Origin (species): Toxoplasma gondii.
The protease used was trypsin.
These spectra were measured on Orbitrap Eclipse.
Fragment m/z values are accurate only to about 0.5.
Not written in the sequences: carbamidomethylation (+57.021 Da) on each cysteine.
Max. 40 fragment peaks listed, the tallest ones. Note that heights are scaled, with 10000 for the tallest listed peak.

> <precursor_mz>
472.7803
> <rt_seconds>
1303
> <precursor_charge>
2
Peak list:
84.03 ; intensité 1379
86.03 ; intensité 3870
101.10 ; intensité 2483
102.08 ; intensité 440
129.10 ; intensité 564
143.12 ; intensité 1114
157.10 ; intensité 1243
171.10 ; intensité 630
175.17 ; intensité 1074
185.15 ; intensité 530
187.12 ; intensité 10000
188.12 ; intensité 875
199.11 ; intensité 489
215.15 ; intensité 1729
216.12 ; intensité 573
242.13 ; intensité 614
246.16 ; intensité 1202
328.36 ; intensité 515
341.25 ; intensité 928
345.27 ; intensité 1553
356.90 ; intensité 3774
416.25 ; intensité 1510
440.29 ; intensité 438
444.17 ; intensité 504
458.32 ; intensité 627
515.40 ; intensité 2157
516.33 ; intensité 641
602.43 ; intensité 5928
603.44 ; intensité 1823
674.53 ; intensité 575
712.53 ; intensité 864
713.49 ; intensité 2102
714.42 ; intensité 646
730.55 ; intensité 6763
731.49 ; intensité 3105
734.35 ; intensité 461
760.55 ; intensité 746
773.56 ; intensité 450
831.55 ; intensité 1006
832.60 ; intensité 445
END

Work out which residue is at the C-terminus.
Arginine, symbol R.

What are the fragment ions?
175.17  y1 +R
246.16  y2 +A
345.27  y3 +V
458.32  y4 +I
515.40  y5 +G
602.43  y6 +S
730.55  y7 +Q
215.15  b2 +TL
157.10  y1-H2O
328.36  y3-NH3
440.29  y4-H2O
712.53  y7-H2O
713.49  y7-NH3
356.90  y7-H2O^2
187.12  a2
86.03  immonium L/I
516.33  y5 13C
603.44  y6 13C
714.42  y7-NH3 13C
731.49  y7 13C

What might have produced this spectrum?
TLQSGIVAR 99%